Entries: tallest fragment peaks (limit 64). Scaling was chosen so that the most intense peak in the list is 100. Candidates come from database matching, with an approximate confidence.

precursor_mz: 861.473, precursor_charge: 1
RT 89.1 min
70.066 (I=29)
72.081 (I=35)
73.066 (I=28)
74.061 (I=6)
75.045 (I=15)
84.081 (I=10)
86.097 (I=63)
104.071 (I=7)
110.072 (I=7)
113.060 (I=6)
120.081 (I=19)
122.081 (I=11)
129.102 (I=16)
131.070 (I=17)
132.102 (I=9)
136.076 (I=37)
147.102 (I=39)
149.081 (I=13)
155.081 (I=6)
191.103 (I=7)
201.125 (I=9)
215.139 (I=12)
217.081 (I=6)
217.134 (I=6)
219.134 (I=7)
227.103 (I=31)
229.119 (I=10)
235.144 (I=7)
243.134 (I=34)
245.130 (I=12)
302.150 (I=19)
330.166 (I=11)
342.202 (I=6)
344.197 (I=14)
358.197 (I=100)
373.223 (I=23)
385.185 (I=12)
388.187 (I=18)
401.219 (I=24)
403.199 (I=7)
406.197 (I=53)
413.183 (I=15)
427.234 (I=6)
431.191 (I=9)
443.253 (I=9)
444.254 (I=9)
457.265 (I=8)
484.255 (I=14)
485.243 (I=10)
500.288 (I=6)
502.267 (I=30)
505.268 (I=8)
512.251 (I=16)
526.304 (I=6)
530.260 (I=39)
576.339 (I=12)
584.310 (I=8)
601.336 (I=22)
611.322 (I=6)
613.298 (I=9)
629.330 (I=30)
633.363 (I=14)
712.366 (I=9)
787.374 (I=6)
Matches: {"VEGPFVTL": "very strong"}
Modified residues: none
Formula: C41H64N8O12
Calculated mass: 860.4644 Da
Share of listed intensity explained: 40%
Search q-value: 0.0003
Taxon: Homo sapiens
Residues whose order the peaks leave open: V1-E2, P4-F5
Fragment assignments:
  132.102 y1+
  576.339 y5+
  633.363 y6+
  229.119 b2+
  530.260 b5+
  629.330 b6+
  215.139 y2-H2O+
  512.251 b5-H2O+
  611.322 b6-H2O+
  712.366 b7-H2O+
  201.125 a2+
  502.267 a5+
  601.336 a6+
  302.150 int GPF
  344.197 int PFV
  401.219 int GPFV
  431.191 int EGPF
  70.066 imm P
  72.081 imm V
  74.061 imm T
  86.097 imm L/I
  120.081 imm F

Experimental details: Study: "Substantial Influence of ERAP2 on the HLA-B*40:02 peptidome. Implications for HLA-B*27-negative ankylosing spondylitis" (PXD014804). Sampled organism(s): Homo sapiens. Sample details: strain: HMy2.C1R transfected with HLA-B*40:02; material: B lymphoblastoid cells; extract: HLA class I-bound peptides (W6/32 immunoaffinity, acid elution). The spectra come from peptides that were not subjected to protease digestion. MS/MS on Q Exactive, fragmentation by HCD.